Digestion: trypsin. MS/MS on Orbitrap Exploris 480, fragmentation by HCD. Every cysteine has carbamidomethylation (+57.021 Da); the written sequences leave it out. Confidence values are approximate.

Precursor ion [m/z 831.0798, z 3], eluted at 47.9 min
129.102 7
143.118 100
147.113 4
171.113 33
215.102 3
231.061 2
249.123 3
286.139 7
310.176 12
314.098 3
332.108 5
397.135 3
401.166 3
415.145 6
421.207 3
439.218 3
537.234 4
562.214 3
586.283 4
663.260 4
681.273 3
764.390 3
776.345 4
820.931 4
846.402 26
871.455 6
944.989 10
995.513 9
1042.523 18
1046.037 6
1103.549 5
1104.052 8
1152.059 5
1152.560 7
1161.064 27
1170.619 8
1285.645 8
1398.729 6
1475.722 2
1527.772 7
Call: AVDDTTFTIELDKPVPYFEYK
Confidence: very strong
Modified residues: none
Theoretical neutral mass: 2490.2206 Da
Precursor error: -1.2 ppm
Share of listed intensity explained: 93%
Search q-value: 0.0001
Taxon: Streptomyces albidoflavus
Neutral mass: 2490.218 Da
Residues the ladder does not order: A1-V2, P14-V15, P16-Y17
Fragment annotation: [(147.11, "y1 +K"), (310.18, "y2 +Y"), (439.22, "y3 +E"), (586.28, "y4 +F"), (846.40, "y6 +PY"), (1042.52, "y8 +PV"), (1170.62, "y9 +K"), (1285.65, "y10 +D"), (1398.73, "y11 +L"), (1527.77, "y12 +E"), (764.39, "y12^2+"), (820.93, "y13^2+ +I"), (871.46, "y14^2+ +T"), (944.99, "y15^2+ +F"), (995.51, "y16^2+ +T"), (1046.04, "y17^2+ +T"), (1103.55, "y18^2+ +D"), (1161.06, "y19^2+ +D"), (171.11, "b2 +AV"), (286.14, "b3 +D"), (401.17, "b4 +D"), (129.10, "y1-H2O"), (421.21, "y3-H2O"), (1152.06, "y19-H2O^2+"), (1152.56, "y19-NH3^2+"), (143.12, "a2"), (215.10, "int VD"), (231.06, "int DD"), (249.12, "int TF"), (314.10, "int DDT-H2O"), (332.11, "int DDT"), (537.23, "int PYFE"), (1104.05, "y18^2+ 13C")]